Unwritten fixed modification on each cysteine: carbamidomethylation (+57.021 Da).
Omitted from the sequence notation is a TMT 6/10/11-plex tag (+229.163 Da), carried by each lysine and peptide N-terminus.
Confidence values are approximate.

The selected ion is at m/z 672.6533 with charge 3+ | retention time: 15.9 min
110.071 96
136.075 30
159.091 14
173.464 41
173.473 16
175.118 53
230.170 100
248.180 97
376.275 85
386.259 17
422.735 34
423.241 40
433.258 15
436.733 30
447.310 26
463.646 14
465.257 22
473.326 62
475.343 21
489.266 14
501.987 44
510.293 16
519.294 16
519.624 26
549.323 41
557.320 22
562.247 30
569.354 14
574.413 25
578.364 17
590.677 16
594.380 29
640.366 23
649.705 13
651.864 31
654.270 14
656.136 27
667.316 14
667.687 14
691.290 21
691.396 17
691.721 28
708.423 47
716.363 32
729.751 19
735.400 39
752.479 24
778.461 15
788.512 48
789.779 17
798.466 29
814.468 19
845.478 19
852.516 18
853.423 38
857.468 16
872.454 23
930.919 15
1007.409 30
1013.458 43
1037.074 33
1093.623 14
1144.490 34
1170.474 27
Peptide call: GVYWHMCHNQALDR
ID confidence: near certain
Modifications: only the fixed ones | Precursor error: -3.8 ppm | Matched intensity: 31% | Bonds covered: 8 of 13 | Protein: Uncharacterized protein (CTHT_0057800, G0SCM9) | Residues: 1310-1323 | Species: Chaetomium thermophilum | Residues the ladder does not order: G1-V2, N9-D13
Assignments: {"175.118": "y1", "716.363": "y6", "853.423": "y7", "1013.458": "y8", "1144.490": "y9", "386.259": "b2", "549.323": "b3", "735.400": "b4", "872.454": "b5", "436.733": "b5 2+", "110.071": "imm. H", "136.075": "imm. Y", "159.091": "imm. W", "230.170": "whole tag"}

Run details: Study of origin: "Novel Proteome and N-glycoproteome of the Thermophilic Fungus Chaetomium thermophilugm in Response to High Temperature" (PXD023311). Taxonomy: Thermochaetoides thermophila. The sample: strain: CGMCC 3.17990; material: mycelium; medium: CCM medium; time: 3 days growth; temperature: 30, 50 and 55 °C mixed in one TMT set; fraction: 14. Protein digestion was performed with trypsin. These are HCD spectra acquired on Q Exactive Plus.